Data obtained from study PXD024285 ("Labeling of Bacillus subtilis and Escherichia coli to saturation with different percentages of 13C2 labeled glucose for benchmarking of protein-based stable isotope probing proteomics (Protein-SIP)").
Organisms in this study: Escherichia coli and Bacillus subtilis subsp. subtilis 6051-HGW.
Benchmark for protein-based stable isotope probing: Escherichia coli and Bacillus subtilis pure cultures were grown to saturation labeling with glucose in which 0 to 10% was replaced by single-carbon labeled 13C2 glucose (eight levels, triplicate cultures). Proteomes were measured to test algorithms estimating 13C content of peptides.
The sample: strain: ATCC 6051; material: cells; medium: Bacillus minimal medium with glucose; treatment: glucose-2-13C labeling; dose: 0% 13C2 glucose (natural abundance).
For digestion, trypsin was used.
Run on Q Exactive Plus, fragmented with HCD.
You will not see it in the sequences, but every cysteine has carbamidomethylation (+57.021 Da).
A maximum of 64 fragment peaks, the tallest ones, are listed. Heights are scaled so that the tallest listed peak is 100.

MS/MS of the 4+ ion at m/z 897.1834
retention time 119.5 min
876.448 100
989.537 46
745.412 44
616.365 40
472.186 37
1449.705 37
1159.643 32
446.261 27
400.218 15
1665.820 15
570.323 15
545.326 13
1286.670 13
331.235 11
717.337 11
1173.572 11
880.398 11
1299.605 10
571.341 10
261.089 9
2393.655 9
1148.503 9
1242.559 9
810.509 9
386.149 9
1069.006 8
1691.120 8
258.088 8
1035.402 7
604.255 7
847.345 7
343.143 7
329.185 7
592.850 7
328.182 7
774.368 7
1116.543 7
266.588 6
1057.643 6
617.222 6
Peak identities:
m/z 331.235: y3 +IAK
m/z 446.261: y4 +D
m/z 545.326: y5 +V
m/z 616.365: y6 +A
m/z 745.412: y7 +E
m/z 876.448: y8 +M
m/z 989.537: y9 +I
m/z 1159.643: y11 +GL
m/z 1665.820: y15
m/z 1069.006: y19²⁺
m/z 570.323: b6
m/z 1173.572: b11
m/z 1286.670: b12 +L
m/z 1449.705: b13 +Y
m/z 1148.503: b20²⁺
m/z 1242.559: b22²⁺ +MG
m/z 258.088: internal-PC
m/z 261.089: internal-ME
m/z 343.143: internal-PMN
m/z 386.149: internal-PCQ
m/z 400.218: internal-KAEA
m/z 472.186: internal-PMNE
m/z 604.255: internal-PCQFA
m/z 717.337: internal-PCQFAL
Proposed peptide: GLKAEAPCQFALYPMNEPDYMGLIMEAVDIAK (prob. 0.90)
Monoisotopic mass: 3584.7064 Da
Error: -0.5 ppm
Share of listed intensity explained: 81%
Backbone bonds with an ion: 15 of 31
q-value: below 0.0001
Source protein: Putative HMP/thiamine-binding protein YkoF (ykoF, O34911)
Residues: 110-141
Taxon: Bacillus subtilis